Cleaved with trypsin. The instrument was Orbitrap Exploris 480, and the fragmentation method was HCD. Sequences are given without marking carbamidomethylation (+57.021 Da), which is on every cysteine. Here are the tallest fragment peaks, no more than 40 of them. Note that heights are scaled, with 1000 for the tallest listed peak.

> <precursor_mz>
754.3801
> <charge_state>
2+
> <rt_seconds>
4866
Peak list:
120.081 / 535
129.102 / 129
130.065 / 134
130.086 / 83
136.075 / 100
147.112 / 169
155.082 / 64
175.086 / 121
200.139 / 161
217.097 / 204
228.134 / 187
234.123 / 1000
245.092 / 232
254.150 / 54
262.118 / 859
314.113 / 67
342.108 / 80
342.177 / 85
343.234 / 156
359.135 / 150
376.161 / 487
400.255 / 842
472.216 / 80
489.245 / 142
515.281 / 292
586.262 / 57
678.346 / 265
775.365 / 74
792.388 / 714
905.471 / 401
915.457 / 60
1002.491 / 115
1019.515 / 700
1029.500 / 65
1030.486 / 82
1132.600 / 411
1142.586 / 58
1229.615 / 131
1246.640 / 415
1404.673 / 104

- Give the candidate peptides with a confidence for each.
  NFNLNINYDGPVK
Confidence: 99%

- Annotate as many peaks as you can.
  * 147.112 = y1
* 343.234 = y3
* 400.255 = y4
* 515.281 = y5
* 678.346 = y6
* 792.388 = y7
* 905.471 = y8
* 1019.515 = y9
* 1132.600 = y10
* 1246.640 = y11
* 262.118 = b2
* 376.161 = b3
* 489.245 = b4
* 129.102 = y1-H2O
* 130.086 = y1-NH3
* 775.365 = y7-NH3
* 1002.491 = y9-NH3
* 1229.615 = y11-NH3
* 245.092 = b2-NH3
* 359.135 = b3-NH3
* 472.216 = b4-NH3
* 586.262 = b5-NH3
* 234.123 = a2
* 155.082 = int GP
* 200.139 = int NL-CO
* 228.134 = int NL
* 254.150 = int GPV
* 342.177 = int NLN
* 120.081 = immonium F
* 136.075 = immonium Y

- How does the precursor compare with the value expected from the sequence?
  Taking 754.3806 as the calculated m/z, the error equals -0.7 ppm.

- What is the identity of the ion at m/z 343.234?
  At m/z 343.234 the ion is y3, which denotes the last 3 residues (PVK), charge 1+.

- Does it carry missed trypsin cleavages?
  None present.